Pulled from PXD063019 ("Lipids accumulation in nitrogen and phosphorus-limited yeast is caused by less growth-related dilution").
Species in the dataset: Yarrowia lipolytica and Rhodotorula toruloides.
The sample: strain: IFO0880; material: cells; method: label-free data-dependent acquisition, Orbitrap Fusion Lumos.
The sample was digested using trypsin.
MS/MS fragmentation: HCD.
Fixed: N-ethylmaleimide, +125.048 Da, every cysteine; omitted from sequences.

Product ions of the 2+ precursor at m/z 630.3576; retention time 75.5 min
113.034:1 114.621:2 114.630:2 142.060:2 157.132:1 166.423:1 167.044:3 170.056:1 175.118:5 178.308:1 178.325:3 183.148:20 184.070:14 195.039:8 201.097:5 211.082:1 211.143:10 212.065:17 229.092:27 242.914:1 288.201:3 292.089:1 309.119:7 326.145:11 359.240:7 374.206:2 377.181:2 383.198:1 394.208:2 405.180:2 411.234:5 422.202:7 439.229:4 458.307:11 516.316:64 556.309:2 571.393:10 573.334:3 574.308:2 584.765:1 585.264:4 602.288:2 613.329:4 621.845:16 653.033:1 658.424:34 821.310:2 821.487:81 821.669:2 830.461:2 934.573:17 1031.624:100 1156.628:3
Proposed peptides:
1) NNPIYSLVAIR (very strong, 99%)
PTMs: none; Elemental formula: C57H94N16O16; Monoisotopic mass: 1258.7034 Da; Error: -2.2 ppm; Explained intensity: 87%; Backbone bonds with an ion: 10 of 10; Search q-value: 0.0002; Protein's organism: Rhodotorula toruloides
Fragment matches:
113.034 1 none
114.621 2 none
114.630 2 none
142.060 2 none
157.132 1 none
166.423 1 none
167.044 3 none
170.056 1 none
175.118 5 y1
178.308 1 none
178.325 3 none
183.148 20 internal PI-CO
184.070 14 none
195.039 8 none
201.097 5 a2
211.082 1 b2-H2O
211.143 10 internal PI
212.065 17 b2-NH3
229.092 27 b2
242.914 1 none
288.201 3 y2
292.089 1 none
309.119 7 b3-NH3
326.145 11 b3
359.240 7 y3
374.206 2 internal PIY
377.181 2 none
383.198 1 none
394.208 2 none
405.180 2 none
411.234 5 a4
422.202 7 b4-NH3
439.229 4 b4
458.307 11 y4
516.316 64 y9^2
556.309 2 none
571.393 10 y5
573.334 3 y10^2
574.308 2 none
584.765 1 none
585.264 4 b5-NH3
602.288 2 b5
613.329 4 none
621.845 16 p-NH3^2
653.033 1 none
658.424 34 y6
821.310 2 none
821.487 81 y7
821.669 2 none
830.461 2 none
934.573 17 y8
1031.624 100 y9
1156.628 3 none